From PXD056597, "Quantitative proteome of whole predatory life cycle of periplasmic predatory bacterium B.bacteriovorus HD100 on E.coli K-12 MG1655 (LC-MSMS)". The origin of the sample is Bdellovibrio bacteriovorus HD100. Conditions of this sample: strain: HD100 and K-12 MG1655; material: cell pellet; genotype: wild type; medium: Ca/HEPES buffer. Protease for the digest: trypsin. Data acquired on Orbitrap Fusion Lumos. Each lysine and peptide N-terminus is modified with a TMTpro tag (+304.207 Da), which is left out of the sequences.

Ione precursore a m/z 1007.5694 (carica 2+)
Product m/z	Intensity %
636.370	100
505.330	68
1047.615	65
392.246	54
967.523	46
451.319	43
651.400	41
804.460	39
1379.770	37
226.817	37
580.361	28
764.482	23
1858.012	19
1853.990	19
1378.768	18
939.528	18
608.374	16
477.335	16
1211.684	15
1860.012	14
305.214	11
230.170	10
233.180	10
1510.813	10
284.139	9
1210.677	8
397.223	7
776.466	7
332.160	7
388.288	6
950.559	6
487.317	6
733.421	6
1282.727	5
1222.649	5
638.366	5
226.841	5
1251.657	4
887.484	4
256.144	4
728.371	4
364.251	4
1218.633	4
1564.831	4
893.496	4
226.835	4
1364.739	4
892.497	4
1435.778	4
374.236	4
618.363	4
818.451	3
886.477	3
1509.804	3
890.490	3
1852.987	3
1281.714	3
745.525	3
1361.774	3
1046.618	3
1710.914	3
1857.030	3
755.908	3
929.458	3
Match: SIMPAYPWLAEK (very high, 99%)
Formula: C83[13C]14H150N16[15N]4O23S; Precursor mass error: -0.6 ppm; Matched intensity: 71%; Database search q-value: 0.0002; Measured neutral mass: 2013.124 Da; Stretches of unproven order: none
Peak identities: 636.370 -> b3, 505.330 -> b2, 1047.615 -> y6, 392.246 -> b1, 967.523 -> b6, 451.319 -> y1, 651.400 -> y3, 804.460 -> b5, 580.361 -> y2, 764.482 -> y4, 1378.768 -> y9, 939.528 -> a6, 608.374 -> a3, 477.335 -> a2, 305.214 -> tag ion, 284.139 -> int(PW), 1210.677 -> y7, 397.223 -> int(PWL), 776.466 -> a5, 332.160 -> int(PAY), 950.559 -> y5, 487.317 -> b2-H2O, 733.421 -> b4, 256.144 -> int(PW-CO), 728.371 -> int(PAYPWL), 364.251 -> a1, 618.363 -> b3-H2O, 1509.804 -> y10, 1281.714 -> y8